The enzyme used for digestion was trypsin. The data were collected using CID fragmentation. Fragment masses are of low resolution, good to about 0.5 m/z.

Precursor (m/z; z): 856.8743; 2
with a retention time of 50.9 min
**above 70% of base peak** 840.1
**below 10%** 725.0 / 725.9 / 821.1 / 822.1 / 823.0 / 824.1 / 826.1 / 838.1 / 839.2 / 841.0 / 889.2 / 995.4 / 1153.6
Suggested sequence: SYNAGC(+57.02)GGGLMTYAYK
Conf.: weak
Precursor neutral mass: 1711.734 Da
What each peak is:
- b9, 824.1